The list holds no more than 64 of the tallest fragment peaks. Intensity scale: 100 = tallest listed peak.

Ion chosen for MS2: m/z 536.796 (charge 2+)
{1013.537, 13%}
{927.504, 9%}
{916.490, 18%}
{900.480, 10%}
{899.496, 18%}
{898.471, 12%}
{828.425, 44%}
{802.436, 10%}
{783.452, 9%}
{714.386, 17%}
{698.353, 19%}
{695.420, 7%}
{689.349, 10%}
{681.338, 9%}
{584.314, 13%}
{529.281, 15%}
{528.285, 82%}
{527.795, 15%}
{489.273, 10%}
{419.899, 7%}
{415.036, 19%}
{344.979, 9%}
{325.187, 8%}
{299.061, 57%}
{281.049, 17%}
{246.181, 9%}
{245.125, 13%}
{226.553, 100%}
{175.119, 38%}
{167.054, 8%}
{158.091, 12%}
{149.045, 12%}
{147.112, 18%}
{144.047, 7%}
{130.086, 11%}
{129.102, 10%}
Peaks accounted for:
- y1 +R, 175.119
- y4 +NIS, 489.273
- y6 +AE, 689.349
- y7 +L, 802.436
- y8 +N, 916.490
- b5, 584.314
- b6 +N, 698.353
- b8 +IS, 898.471
- y1-NH3, 158.091
- y2-NH3, 245.125
- b6-NH3, 681.338
- precursor-H2O++, 527.795
- precursor-NH3++, 528.285
Suggested sequence: RNLAENISR - 0.99
Explained intensity: 38% | Bonds covered: 6 of 8 | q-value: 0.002 | From protein: Glycogen phosphorylase, muscle form (PYGM, P00489) | Position in protein: 270-278 | Taxon: Oryctolagus cuniculus | Precursor neutral mass: 1071.577 Da | Peptide ends: one end was not made by the enzyme | Order not shown by the fragments: A4-E5, I7-S8

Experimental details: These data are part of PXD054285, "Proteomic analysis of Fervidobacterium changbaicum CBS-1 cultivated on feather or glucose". The sample was prepared from Fervidobacterium changbaicum. Recorded for this sample: strain: CBS-1; genome: CP026721. Digest: trypsin. Data were collected on Orbitrap Exploris 480.